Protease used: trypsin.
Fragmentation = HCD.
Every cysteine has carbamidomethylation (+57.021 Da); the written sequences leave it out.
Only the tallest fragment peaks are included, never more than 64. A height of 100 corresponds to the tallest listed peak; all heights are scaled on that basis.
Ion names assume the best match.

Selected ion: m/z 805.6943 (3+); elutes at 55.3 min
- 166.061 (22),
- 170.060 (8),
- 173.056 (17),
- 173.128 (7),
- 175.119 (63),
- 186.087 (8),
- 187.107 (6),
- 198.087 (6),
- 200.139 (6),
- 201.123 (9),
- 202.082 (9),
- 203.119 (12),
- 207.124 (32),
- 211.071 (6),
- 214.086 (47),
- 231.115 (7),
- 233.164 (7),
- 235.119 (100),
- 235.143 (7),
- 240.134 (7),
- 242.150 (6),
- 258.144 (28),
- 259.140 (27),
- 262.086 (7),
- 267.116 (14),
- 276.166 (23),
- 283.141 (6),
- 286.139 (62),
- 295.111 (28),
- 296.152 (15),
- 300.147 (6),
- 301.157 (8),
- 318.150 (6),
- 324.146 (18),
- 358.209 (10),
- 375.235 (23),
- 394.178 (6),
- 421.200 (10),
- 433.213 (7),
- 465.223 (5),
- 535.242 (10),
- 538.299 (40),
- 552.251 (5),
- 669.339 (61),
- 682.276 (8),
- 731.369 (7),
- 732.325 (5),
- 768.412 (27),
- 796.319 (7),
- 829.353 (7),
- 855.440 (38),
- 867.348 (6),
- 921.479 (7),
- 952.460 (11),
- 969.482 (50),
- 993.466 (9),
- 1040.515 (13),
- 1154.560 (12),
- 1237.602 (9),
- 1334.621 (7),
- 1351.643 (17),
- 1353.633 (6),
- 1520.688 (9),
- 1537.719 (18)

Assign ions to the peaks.
235.119 is internal PH, 175.119 is y1, 286.139 is b3, 669.339 is y5, 969.482 is y8, 538.299 is y4, 855.440 is y7, 207.124 is internal PH-CO, 258.144 is a3, 295.111 is internal FM[Oxidation], 768.412 is y6, 259.140 is y2-NH3, 276.166 is y2, 375.235 is y3, 324.146 is internal HW, 1537.719 is y13-CH4SO, 1351.643 is y12-CH4SO, 173.056 is b2, 296.152 is internal HW-CO, 267.116 is internal FM[Oxidation]-CO, 1040.515 is y9, 1154.560 is y10, 952.460 is y8-NH3, 358.209 is y3-NH3, 421.200 is internal PHW, 535.242 is internal PHWN, 201.123 is internal VT, 202.082 is internal NS, 1237.602 is y11-CH4SO, 682.276 is internal PHWNM[Oxidation], 186.087 is internal NA, 231.115 is internal VM, 796.319 is internal PHWNM[Oxidation]N, 433.213 is b4, 262.086 is internal NM[Oxidation], 173.128 is internal VT-CO, 394.178 is internal VMY, 318.150 is internal SVM, 187.107 is internal SV

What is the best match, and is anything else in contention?
1. DGIFM[Oxidation]PHWNM[Oxidation]NANSVMYVTR - highly likely

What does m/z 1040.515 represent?
The signal at m/z 1040.515 corresponds to y9, namely the last 9 residues (ANSVMYVTR), charge 1+.

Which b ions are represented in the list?
b2, b3 and b4.

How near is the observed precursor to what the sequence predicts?
Against the calculated m/z of 805.6941, the error is +0.2 ppm.